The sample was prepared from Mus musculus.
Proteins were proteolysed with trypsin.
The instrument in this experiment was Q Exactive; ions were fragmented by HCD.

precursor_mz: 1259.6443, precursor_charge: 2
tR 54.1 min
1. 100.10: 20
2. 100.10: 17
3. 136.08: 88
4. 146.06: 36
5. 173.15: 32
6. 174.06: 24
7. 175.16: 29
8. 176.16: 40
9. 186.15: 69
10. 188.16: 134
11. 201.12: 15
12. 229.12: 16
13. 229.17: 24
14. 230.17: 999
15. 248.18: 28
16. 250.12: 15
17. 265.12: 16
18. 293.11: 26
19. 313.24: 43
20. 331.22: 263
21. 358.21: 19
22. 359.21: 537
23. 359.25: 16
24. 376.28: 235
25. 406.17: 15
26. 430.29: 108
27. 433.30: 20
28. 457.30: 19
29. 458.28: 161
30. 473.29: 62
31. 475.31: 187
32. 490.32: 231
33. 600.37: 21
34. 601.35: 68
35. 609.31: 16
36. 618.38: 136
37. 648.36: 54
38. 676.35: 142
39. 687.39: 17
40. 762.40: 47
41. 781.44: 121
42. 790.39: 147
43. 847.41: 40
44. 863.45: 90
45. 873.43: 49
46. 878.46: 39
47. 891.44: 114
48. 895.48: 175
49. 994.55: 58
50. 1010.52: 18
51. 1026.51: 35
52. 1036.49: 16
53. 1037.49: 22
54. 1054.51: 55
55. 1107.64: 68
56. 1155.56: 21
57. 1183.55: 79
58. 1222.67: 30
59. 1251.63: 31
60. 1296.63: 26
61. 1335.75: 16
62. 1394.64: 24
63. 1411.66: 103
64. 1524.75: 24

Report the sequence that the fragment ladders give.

The 2+ precursor ion, m/z 1259.6443, has neutral mass 2517.274 Da.

y ladder from the C-terminus, baseline water + proton = 19.018:
y1 376.28: +357.26 = K(+229.16)
y2 490.32: +114.04 = N
y3 618.38: +128.06 = Q
y4 781.44: +163.06 = Y
y5 895.48: +114.04 = N
y6 994.55: +99.07 = V
y7 1107.64: +113.09 = L/I
y8 1222.67: +115.03 = D
y9 1335.75: +113.08 = L/I
Between the last y ion and the whole peptide (MH+): 1182.53 = an unresolved gap

b ladder from the N-terminus, baseline proton = 1.007:
b1 359.21: +358.20 = E with the terminal +229.16
b2 458.28: +99.07 = V
b(n) 676.35: +218.07 = a gap (could be A + M(+15.99), or M + S, in either order)
b(n) 790.39: +114.04 = N
b(n) 891.44: +101.05 = T
b(n) 1054.51: +163.07 = Y
b(n) 1183.55: +129.04 = E
b(n) 1296.63: +113.08 = L/I
b(n) 1411.66: +115.03 = D
b(n) 1524.75: +113.09 = L/I

These singly charged ions give only part of the sequence: [TMT6plex]-EV[gap 218.07]NTYELDLVNYQNK[TMT6plex]. Leu and Ile weigh the same, so both are written L.

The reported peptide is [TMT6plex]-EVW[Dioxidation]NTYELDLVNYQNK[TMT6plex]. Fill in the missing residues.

218.07 = W[Dioxidation] (calculated 218.069)
The peptide's calculated mass is 2517.279 Da.

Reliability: strong
Annotated peaks: 136.08 -> immonium Y; 201.12 -> int LD-CO; 229.12 -> int LD; 230.17 -> cleaved tag; 265.12 -> int TY; 293.11 -> int YE; 331.22 -> a1; 359.21 -> b1; 359.25 -> y1-NH3; 376.28 -> y1; 406.17 -> int NYQ; 430.29 -> a2; 458.28 -> b2; 473.29 -> y2-NH3; 490.32 -> y2; 600.37 -> y3-H2O; 601.35 -> y3-NH3; 618.38 -> y3; 648.36 -> a3; 676.35 -> b3; 762.40 -> a4; 781.44 -> y4; 790.39 -> b4; 863.45 -> a5; 873.43 -> b5-H2O; 878.46 -> y5-NH3; 891.44 -> b5; 895.48 -> y5; 994.55 -> y6; 1026.51 -> a6; 1036.49 -> b6-H2O; 1054.51 -> b6; 1107.64 -> y7; 1155.56 -> a7; 1183.55 -> b7; 1222.67 -> y8; 1296.63 -> b8; 1335.75 -> y9; 1394.64 -> b9-NH3; 1411.66 -> b9; 1524.75 -> b10